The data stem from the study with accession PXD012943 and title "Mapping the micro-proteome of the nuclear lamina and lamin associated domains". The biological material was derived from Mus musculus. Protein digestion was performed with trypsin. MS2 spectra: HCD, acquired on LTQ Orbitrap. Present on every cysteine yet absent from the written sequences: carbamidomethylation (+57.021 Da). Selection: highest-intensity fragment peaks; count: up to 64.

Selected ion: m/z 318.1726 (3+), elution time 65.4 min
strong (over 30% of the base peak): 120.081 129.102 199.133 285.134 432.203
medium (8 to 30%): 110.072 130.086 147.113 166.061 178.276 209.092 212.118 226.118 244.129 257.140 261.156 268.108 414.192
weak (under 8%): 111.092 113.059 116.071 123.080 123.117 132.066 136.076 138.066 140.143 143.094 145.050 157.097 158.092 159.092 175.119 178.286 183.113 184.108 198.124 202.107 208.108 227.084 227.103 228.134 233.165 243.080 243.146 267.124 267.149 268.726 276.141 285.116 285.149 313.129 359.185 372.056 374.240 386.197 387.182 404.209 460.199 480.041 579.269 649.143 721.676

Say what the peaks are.
ion	m/z
y(1)	147.113
y(2)	261.156
y(3)	374.240
b(2)	285.134
b(3)	432.203
b(4)	579.269
y(1)-H2O	129.102
y(1)-NH3	130.086
y(2)-H2O	243.146
y(2)-NH3	244.129
b(2)-H2O	267.124
b(3)-H2O	414.192
a(2)	257.140
a(3)	404.209
IN internal	228.134
imm(H)	110.072
imm(F)	120.081

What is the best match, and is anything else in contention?
FHFFINK
Match confidence: confident
Other candidates: none close

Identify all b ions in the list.
b2, b3 and b4.

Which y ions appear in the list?
y1, y2 and y3.

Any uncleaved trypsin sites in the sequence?
No missed cleavages.